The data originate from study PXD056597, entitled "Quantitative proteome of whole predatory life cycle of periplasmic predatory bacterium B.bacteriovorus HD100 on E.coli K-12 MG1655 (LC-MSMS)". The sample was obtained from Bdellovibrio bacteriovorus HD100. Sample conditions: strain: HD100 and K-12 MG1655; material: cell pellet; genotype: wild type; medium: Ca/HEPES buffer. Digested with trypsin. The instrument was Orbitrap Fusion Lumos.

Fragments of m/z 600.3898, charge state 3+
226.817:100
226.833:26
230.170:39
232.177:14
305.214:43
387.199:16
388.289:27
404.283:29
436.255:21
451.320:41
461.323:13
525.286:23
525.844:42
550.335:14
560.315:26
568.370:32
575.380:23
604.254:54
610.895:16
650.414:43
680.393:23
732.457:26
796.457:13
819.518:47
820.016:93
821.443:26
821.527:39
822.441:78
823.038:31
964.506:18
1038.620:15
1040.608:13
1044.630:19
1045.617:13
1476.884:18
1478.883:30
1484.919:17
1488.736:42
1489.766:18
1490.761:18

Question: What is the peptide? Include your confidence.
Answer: (tmtpro)-K(tmtpro)ALEVAQK(tmtpro) (98%)

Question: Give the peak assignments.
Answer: {"305.214": "intact tag", "451.320": "y1", "461.323": "b3^2", "525.844": "b4^2", "575.380": "b5^2", "610.895": "b6^2", "650.414": "y3", "732.457": "y4-NH3", "1044.630": "y7-H2O", "1045.617": "y7-NH3"}

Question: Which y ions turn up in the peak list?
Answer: y1 and y3.

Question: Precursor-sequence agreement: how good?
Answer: The theoretical m/z is 600.3905, which gives an error of -1.2 ppm.

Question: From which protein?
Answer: Uncharacterized protein (Bd0075, Q6MRK3), residues 471 to 478.

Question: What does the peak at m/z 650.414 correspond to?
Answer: m/z 650.414: y3, the last 3 residues (AQK), charge 1+.